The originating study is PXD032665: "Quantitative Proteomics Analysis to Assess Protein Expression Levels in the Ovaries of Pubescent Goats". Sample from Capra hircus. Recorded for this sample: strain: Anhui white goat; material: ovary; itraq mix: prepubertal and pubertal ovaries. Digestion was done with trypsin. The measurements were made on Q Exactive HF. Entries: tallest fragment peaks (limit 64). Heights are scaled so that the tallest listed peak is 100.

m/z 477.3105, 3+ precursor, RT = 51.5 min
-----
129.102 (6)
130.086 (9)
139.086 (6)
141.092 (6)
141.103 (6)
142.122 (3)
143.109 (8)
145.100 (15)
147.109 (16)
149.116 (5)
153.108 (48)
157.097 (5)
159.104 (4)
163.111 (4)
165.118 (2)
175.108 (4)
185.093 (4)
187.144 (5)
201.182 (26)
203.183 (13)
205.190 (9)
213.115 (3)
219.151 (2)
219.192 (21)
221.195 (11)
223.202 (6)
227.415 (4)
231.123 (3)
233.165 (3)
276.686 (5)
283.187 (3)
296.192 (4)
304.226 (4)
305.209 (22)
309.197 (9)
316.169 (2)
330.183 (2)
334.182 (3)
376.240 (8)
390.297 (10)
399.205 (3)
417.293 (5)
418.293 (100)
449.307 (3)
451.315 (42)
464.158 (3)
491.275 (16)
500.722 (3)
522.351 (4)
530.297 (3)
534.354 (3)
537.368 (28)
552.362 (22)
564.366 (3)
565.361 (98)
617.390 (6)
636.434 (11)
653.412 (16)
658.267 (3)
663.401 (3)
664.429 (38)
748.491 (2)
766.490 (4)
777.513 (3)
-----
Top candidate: (+304.21)-LFVLTTK(+304.21)
Probability correct: 99%
Chemical formula: C54[13C]14H116N14[15N]2O16 | Theoretical neutral mass: 1428.9166 Da | Precursor mass error: -4.8 ppm | Explained intensity: 54% | Backbone bonds with an ion: 6 of 6 | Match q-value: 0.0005 | Measured neutral mass: 1428.910 Da
Identified fragments: 451.315 y1; 552.362 y2; 276.686 y2++; 653.412 y3; 766.490 y4; 418.293 b1; 565.361 b2; 664.429 b3; 777.513 b4; 534.354 y2-H2O; 390.297 a1; 537.368 a2; 636.434 a3; 305.209 whole tag